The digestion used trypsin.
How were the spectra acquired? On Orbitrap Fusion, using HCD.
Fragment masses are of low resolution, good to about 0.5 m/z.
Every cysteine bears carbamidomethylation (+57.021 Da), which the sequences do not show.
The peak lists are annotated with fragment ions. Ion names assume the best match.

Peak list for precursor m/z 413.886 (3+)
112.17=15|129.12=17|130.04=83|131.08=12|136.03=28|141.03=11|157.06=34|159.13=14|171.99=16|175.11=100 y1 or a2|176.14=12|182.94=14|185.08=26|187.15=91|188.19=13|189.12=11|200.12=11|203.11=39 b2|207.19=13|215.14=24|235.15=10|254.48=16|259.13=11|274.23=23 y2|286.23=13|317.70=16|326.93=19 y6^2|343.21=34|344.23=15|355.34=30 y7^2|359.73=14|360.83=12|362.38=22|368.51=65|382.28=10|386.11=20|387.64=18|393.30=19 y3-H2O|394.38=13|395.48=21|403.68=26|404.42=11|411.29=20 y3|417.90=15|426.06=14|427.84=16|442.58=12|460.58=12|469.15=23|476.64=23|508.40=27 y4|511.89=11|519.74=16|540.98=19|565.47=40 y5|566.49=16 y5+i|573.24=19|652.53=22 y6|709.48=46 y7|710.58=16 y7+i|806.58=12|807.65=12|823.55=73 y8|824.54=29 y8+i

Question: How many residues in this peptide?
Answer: Length: 12 residues.

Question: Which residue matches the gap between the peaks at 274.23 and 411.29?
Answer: Observed 137.06, residue mass 137.06, matched to histidine (H).

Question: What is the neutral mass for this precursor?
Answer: Computed: 1238.636 Da. Method: (m/z − 1.00728) × 3.

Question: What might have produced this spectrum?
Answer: TTTLNGSGPHVR
Chance of being right: 99%

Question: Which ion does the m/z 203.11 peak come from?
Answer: Ion b2 is the peak at m/z 203.11: the first 2 residues (TT), charge 1+.